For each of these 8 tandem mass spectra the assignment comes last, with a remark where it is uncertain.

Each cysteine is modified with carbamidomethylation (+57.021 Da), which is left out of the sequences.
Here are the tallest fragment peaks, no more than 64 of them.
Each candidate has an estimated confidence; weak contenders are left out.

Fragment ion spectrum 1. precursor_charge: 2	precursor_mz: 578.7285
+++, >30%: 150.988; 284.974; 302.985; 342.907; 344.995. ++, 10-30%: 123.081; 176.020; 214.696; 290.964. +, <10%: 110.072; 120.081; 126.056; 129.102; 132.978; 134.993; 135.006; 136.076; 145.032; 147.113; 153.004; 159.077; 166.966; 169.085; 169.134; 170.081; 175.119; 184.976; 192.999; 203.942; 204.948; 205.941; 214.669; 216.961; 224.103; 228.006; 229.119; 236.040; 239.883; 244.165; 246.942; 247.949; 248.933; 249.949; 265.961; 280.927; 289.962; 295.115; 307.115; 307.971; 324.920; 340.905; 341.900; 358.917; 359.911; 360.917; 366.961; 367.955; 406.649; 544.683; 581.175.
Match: not identified
Precursor neutral mass: 1155.442 Da

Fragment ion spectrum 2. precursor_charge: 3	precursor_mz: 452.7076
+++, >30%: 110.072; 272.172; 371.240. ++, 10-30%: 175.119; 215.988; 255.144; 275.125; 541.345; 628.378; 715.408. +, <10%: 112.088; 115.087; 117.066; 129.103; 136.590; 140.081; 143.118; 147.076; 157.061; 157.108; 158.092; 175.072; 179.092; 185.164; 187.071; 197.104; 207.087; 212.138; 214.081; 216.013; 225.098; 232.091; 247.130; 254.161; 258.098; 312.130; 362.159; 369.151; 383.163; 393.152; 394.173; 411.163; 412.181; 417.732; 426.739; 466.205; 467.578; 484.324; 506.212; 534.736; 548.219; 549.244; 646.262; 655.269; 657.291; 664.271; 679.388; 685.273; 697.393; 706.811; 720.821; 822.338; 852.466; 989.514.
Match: no reliable match
Precursor neutral mass: 1355.101 Da

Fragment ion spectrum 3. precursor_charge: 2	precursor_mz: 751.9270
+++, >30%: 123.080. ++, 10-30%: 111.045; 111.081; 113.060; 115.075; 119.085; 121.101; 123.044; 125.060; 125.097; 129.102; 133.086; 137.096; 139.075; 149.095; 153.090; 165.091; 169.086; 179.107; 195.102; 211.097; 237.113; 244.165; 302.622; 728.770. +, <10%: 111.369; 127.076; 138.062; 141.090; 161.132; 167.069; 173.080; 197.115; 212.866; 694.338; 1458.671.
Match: no peptide assigned
Precursor neutral mass: 1501.839 Da

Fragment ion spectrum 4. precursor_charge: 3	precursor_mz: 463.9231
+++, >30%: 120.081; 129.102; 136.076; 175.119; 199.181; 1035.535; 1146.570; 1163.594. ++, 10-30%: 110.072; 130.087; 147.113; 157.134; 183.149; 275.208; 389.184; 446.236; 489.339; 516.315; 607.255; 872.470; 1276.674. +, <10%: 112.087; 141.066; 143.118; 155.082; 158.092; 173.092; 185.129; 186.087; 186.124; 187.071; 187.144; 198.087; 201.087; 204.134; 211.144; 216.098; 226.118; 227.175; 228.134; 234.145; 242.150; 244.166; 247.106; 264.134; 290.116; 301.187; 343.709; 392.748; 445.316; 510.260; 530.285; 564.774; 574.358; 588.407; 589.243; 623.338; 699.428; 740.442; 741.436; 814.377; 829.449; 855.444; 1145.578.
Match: LLQYGEQNIRR
Probability: 0.85
PTMs: none
Protein's organism: Brachypodium distachyon
Precursor neutral mass: 1388.747 Da
Ion assignments:
- imm. R-NH3, 112.09
- imm. Y, 136.08
- y1-NH3, 158.09
- y1, 175.12
- a2, 199.18
- b2, 227.18
- y5(2+), 343.71
- y7-NH3, 855.44
- y7, 872.47
- y8, 1035.54
- y9-H2O, 1145.58
- y9-NH3, 1146.57
- y9, 1163.59
- y10, 1276.67

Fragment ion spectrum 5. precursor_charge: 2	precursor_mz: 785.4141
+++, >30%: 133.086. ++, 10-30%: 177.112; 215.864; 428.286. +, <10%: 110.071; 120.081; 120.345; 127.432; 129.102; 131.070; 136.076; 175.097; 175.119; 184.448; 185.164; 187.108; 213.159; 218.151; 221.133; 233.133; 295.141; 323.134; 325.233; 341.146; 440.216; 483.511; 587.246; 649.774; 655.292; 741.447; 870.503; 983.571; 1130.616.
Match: none found
Precursor neutral mass: 1568.814 Da

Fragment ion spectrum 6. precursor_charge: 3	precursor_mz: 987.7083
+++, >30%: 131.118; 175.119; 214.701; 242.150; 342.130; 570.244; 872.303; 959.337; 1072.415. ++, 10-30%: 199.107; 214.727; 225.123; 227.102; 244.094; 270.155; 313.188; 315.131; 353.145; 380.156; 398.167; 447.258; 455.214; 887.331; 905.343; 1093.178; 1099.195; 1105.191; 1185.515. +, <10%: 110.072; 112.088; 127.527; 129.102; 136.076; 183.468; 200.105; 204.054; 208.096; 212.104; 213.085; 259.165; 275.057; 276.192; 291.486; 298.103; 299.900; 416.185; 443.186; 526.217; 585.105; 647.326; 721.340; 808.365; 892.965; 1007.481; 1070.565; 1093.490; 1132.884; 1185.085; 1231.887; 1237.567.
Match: none found
Precursor neutral mass: 2960.103 Da

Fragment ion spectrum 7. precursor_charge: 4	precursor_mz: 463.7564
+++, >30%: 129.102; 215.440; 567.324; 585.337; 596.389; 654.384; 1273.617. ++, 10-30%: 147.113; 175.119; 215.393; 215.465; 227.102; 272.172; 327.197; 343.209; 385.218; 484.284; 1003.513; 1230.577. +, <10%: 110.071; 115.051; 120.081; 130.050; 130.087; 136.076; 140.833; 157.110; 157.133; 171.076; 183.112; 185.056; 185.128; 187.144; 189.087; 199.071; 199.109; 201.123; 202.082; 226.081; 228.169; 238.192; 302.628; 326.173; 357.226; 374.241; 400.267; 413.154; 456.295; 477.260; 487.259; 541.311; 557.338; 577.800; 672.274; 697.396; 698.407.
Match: no confident match
Precursor neutral mass: 1850.996 Da

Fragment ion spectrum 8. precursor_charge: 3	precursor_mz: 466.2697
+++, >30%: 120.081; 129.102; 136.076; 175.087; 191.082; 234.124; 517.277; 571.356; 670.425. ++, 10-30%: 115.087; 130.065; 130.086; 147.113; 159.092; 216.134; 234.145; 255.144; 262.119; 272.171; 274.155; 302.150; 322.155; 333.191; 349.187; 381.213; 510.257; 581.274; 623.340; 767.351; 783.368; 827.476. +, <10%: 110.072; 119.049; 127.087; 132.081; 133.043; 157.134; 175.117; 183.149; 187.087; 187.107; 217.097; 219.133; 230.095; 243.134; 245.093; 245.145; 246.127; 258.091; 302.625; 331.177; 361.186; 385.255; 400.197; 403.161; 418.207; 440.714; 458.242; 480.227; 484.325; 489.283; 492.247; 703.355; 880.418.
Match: unassigned
Precursor neutral mass: 1395.787 Da

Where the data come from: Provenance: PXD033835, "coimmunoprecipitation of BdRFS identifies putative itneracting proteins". Sampled organism(s): Brachypodium distachyon. Proteins were proteolysed with trypsin. Run on Q Exactive HF. Peaks come from MaxQuant's processed lists, in which most multiply charged fragments are given as 1+.